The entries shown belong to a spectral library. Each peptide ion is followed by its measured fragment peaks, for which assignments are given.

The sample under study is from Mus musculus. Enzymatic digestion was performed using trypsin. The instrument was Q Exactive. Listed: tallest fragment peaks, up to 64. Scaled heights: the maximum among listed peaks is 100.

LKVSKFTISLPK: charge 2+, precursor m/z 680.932
pic 110.072 / 7
pic 129.102 / 27 "y_1-H2O"
pic 227.103 / 8
pic 242.186 / 9 "b_2"
pic 244.166 / 32 "y_2"
pic 249.099 / 9
pic 267.109 / 10
pic 320.135 / 8
pic 341.254 / 11 "b_3"
pic 378.141 / 7
pic 395.167 / 12
pic 397.208 / 8
pic 411.769 / 11
pic 433.193 / 7
pic 444.283 / 10 "y_4"
pic 480.253 / 10
pic 491.829 / 39
pic 496.819 / 10
pic 505.828 / 28
pic 508.253 / 11
pic 523.299 / 16
pic 532.215 / 11
pic 533.281 / 9
pic 543.172 / 16
pic 551.292 / 21
pic 581.306 / 8
pic 609.299 / 20
pic 624.386 / 11 "y_11(2+)"
pic 635.320 / 11
pic 636.340 / 27
pic 652.341 / 24
pic 658.409 / 16 "y_6"
pic 659.343 / 16
pic 662.323 / 27
pic 676.368 / 21
pic 711.496 / 21
pic 718.332 / 19
pic 723.445 / 11
pic 743.411 / 12
pic 751.357 / 10
pic 760.941 / 11
pic 777.440 / 17
pic 805.483 / 31 "y_7"
pic 822.515 / 14
pic 849.358 / 10
pic 864.439 / 32
pic 876.505 / 16
pic 886.428 / 17
pic 897.555 / 22
pic 920.482 / 13
pic 932.524 / 11
pic 935.481 / 32
pic 955.486 / 13
pic 959.487 / 20
pic 982.648 / 74
pic 986.575 / 9
pic 996.421 / 16
pic 1004.597 / 29 "b_9"
pic 1010.631 / 24
pic 1020.620 / 81 "y_9"
pic 1032.536 / 100
pic 1059.519 / 7
pic 1117.693 / 18 "b_10"
pic 1119.677 / 87 "y_10"
Match probability: 99%

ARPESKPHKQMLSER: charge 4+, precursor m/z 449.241
pic 129.102 / 28
pic 136.075 / 4
pic 149.023 / 5
pic 175.119 / 13 "y_1"
pic 199.108 / 3
pic 211.119 / 18 "b_2-NH3"
pic 228.146 / 10 "b_2"
pic 235.119 / 13 "int(PH)"
pic 244.165 / 3
pic 270.891 / 5
pic 273.662 / 3
pic 304.160 / 8 "y_2"
pic 335.830 / 4
pic 341.220 / 3
pic 344.016 / 5
pic 360.030 / 4
pic 361.025 / 30
pic 363.024 / 29
pic 370.706 / 4
pic 373.182 / 4 "y_3-H2O"
pic 374.167 / 9 "y_3-NH3"
pic 383.711 / 3 "b_7(2+)"
pic 385.176 / 4
pic 387.219 / 5 "b_10(3+)"
pic 391.193 / 87 "y_3"
pic 405.561 / 22
pic 414.899 / 5
pic 426.247 / 16 "a_4"
pic 430.820 / 11
pic 434.231 / 4
pic 438.247 / 8
pic 440.214 / 5
pic 440.713 / 8
pic 442.233 / 4 "int(PESK)"
pic 446.247 / 4
pic 452.245 / 33 "b_8(2+)"
pic 454.241 / 50 "b_4"
pic 459.256 / 6
pic 491.271 / 10 "int(PHKQ)"
pic 504.277 / 68 "y_4"
pic 513.278 / 25 "a_5"
pic 514.769 / 49 "y_8(2+)"
pic 523.265 / 17 "b_5-H2O"
pic 524.812 / 7
pic 535.292 / 6
pic 541.275 / 43 "b_5"
pic 554.788 / 6 "y_9-NH3(2+)"
pic 558.300 / 13
pic 563.295 / 53 "y_9(2+)"
pic 571.315 / 27 "b_10-H2O(2+)"
pic 580.323 / 13 "b_10(2+)"
pic 598.324 / 8
pic 599.829 / 8
pic 635.319 / 62 "y_5"
pic 637.830 / 7
pic 669.369 / 61 "b_6"
pic 674.338 / 9
pic 717.295 / 9
pic 746.352 / 31 "y_6-NH3"
pic 763.378 / 62 "y_6"
pic 859.495 / 22
pic 874.439 / 12 "y_7-NH3"
pic 891.473 / 100 "y_7"
pic 1650.606 / 36
Match probability: 99%

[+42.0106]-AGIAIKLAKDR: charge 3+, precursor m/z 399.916
pic 84.081 / 3 "imm(K-NH3)"
pic 86.097 / 14 "imm(L/I)"
pic 114.057 / 4 "b_1"
pic 120.082 / 6
pic 129.102 / 14
pic 143.118 / 12 "int(GI-CO)"
pic 157.134 / 8 "int(IA-CO)"
pic 171.113 / 5 "int(GI)"
pic 175.119 / 9 "y_1"
pic 185.131 / 7 "int(IA)"
pic 197.140 / 2
pic 199.181 / 2
pic 207.113 / 2
pic 213.088 / 3
pic 242.150 / 11 "int(GIA)"
pic 242.186 / 2 "int(IK)"
pic 245.113 / 4
pic 256.166 / 2 "a_3"
pic 267.117 / 2
pic 284.162 / 2 "b_3"
pic 290.146 / 2 "y_2"
pic 294.516 / 3
pic 303.154 / 3
pic 357.219 / 6 "y_6-NH3(2+)"
pic 365.732 / 24 "y_6(2+)"
pic 392.745 / 6
pic 416.262 / 4
pic 417.247 / 2
pic 418.241 / 6 "y_3"
pic 418.997 / 3
pic 422.275 / 10 "y_7(2+)"
pic 426.308 / 3 "int(IAIK)"
pic 427.775 / 3
pic 432.259 / 3
pic 438.259 / 5
pic 441.270 / 30
pic 457.793 / 42 "y_8(2+)"
pic 468.273 / 2
pic 489.278 / 41 "y_4"
pic 514.331 / 6 "y_9(2+)"
pic 514.804 / 14
pic 526.266 / 3
pic 529.347 / 5
pic 542.845 / 24 "y_10(2+)"
pic 545.340 / 4
pic 550.843 / 7
pic 567.331 / 7
pic 584.354 / 5 "y_5-H2O"
pic 585.329 / 3
pic 602.362 / 91 "y_5"
pic 608.357 / 19
pic 644.405 / 6
pic 656.883 / 11
pic 658.391 / 15
pic 713.427 / 2 "y_6-NH3"
pic 730.456 / 100 "y_6"
pic 740.468 / 3
pic 767.449 / 5
pic 784.475 / 10
pic 786.481 / 27
pic 843.545 / 20 "y_7"
pic 854.541 / 13
pic 914.579 / 48 "y_8"
pic 1113.506 / 4
Match probability: 99%

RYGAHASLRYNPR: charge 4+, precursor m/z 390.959
pic 110.071 / 11 "imm(H)"
pic 129.102 / 1
pic 136.076 / 1 "imm(Y)"
pic 149.023 / 13
pic 167.034 / 2
pic 173.128 / 2
pic 175.119 / 2 "y_1"
pic 209.103 / 1 "int(AH)"
pic 255.145 / 4 "y_2-NH3"
pic 272.172 / 6 "y_2"
pic 275.150 / 1
pic 279.151 / 7
pic 293.148 / 7 "b_5(2+)"
pic 320.173 / 2 "b_2"
pic 328.667 / 1 "b_6(2+)"
pic 349.199 / 2 "a_3"
pic 360.166 / 1 "b_3-NH3"
pic 363.177 / 2 "b_7-H2O(2+)"
pic 369.187 / 2 "y_3-NH3"
pic 371.868 / 8 "y_9(3+)"
pic 376.205 / 1
pic 377.193 / 11 "b_3"
pic 386.213 / 3 "y_3"
pic 403.208 / 4
pic 409.736 / 3 "y_6(2+)"
pic 420.235 / 44 "a_4"
pic 428.262 / 2 "int(ASLR)"
pic 431.204 / 3 "b_4-NH3"
pic 444.740 / 3 "y_7-NH3(2+)"
pic 448.230 / 54 "b_4"
pic 453.251 / 34 "y_7(2+)"
pic 471.251 / 1
pic 473.763 / 2
pic 479.763 / 9 "y_8-H2O(2+)"
pic 488.770 / 100 "y_8(2+)"
pic 493.764 / 2
pic 498.264 / 7 "b_9-NH3(2+)"
pic 537.334 / 2
pic 548.292 / 1 "y_9-H2O(2+)"
pic 548.786 / 2 "y_9-NH3(2+)"
pic 549.279 / 17 "y_4"
pic 557.299 / 16 "y_9(2+)"
pic 559.261 / 1
pic 585.289 / 5 "b_5"
pic 608.347 / 1
pic 621.327 / 8 "y_11(2+)"
pic 634.333 / 5
pic 645.334 / 3 "b_11(2+)"
pic 677.373 / 3
pic 688.352 / 19 "y_5-NH3"
pic 702.858 / 6 "y_12(2+)"
pic 705.368 / 16
pic 731.392 / 1
pic 801.434 / 13 "y_6-NH3"
pic 820.434 / 8
pic 845.465 / 2
pic 870.457 / 1
pic 888.467 / 14 "y_7-NH3"
pic 898.449 / 1
pic 959.503 / 6 "y_8-NH3"
pic 1174.009 / 2
pic 1188.604 / 1
pic 1317.776 / 2
pic 1457.154 / 2
Match probability: 99%